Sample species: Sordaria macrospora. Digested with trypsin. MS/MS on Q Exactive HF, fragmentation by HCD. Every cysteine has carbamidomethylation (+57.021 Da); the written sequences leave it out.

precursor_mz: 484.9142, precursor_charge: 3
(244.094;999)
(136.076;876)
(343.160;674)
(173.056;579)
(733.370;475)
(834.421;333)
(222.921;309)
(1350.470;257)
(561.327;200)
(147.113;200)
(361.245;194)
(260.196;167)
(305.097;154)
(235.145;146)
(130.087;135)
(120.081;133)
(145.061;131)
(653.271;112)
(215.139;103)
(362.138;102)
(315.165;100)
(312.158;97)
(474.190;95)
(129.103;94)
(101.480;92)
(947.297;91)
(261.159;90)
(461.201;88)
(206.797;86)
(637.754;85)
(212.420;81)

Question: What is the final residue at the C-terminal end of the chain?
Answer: Lysine, written K.

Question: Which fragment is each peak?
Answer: 129.103 (y1-H2O); 130.087 (y1-NH3); 136.076 (imm. Y); 145.061 (a2); 147.113 (y1); 173.056 (b2); 215.139 (IT internal); 244.094 (b3); 260.196 (y2); 315.165 (a4); 343.160 (b4); 361.245 (y3); 561.327 (y5); 733.370 (y7); 834.421 (y8)

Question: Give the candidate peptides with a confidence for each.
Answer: DGAVYITGDAETIK 99%

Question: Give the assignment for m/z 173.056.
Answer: m/z 173.056 is assigned as b2, that is, the first 2 residues (DG), charge 1+.

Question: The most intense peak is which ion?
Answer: What appears at m/z 244.094 is b3, namely the first 3 residues (DGA), charge 1+.